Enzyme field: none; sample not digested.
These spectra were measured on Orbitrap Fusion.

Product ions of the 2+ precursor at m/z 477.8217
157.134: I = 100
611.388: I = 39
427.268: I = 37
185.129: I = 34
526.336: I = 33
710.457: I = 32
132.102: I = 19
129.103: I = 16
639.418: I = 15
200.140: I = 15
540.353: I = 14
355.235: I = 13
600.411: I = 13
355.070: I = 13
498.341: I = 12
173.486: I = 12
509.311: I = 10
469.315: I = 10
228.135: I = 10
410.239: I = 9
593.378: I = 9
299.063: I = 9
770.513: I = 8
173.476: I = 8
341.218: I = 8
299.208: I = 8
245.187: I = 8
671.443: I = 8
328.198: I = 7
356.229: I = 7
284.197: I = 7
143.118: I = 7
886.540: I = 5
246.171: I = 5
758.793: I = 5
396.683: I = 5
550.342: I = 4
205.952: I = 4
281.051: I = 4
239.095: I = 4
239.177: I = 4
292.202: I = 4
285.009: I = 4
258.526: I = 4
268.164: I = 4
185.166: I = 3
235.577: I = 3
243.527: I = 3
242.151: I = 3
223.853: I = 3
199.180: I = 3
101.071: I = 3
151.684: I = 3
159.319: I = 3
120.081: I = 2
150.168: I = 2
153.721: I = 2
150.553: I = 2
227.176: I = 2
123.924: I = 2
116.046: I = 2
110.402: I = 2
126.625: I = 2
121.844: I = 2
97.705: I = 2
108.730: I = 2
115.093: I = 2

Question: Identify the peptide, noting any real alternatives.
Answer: AIVAKQVLL (confident)

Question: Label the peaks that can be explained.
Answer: imm(Q) (101.071), y1 (132.102), a2 (157.134), b2 (185.129), internal AK (200.140), y2-H2O (227.176), internal QV (228.135), y2 (245.187), b3 (284.197), internal VAK (299.208), internal AKQ (328.198), internal QVL (341.218), b4 (355.235), internal KQV (356.229), internal VAKQ (427.268), internal KQVL (469.315), b6-H2O (593.378), y5 (600.411), b6 (611.388), y6 (671.443), b7 (710.457), y7 (770.513)